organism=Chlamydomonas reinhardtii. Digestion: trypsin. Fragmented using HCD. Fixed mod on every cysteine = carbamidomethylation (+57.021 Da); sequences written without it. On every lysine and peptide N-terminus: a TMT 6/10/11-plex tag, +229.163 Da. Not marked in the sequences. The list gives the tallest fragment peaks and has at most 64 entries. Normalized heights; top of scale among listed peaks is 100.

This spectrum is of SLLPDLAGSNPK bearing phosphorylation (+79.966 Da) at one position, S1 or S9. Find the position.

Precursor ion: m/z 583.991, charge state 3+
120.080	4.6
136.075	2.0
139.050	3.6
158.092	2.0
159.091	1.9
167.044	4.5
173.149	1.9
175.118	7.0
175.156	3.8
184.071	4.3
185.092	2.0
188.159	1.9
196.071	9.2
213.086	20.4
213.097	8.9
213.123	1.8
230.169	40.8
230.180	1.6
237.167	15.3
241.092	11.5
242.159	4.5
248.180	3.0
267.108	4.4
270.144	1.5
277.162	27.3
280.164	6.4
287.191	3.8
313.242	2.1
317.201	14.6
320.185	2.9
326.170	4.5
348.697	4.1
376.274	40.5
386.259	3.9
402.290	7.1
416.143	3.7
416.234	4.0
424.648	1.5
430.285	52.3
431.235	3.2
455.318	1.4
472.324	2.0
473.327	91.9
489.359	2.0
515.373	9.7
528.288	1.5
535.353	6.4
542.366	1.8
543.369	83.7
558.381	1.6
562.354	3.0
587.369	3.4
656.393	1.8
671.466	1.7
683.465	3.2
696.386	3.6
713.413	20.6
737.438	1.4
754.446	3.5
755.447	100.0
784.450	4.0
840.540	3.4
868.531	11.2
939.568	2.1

The modified site is S9, giving SLLPDLAGS(ph)NPK. Judged by b2 at 430.285, b3 at 543.369 and b5 at 755.447, the fit is to S9 and not to S1.

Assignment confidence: firm, 99%
Peak identities: 376.274 is y1, 473.327 is y2, 237.167 is y2^2+, 587.369 is y3, 317.201 is b1, 430.285 is b2, 543.369 is b3, 755.447 is b5, 868.531 is b6, 939.568 is b7, 455.318 is y2-H2O, 656.393 is y4-H3PO4, 713.413 is y5-H3PO4, 784.450 is y6-H3PO4, 737.438 is b5-H2O, 402.290 is a2, 515.373 is a3, 840.540 is a6, 185.092 is int(PD-CO), 213.086 is int(PD), 326.170 is int(LPD), 230.169 is whole tag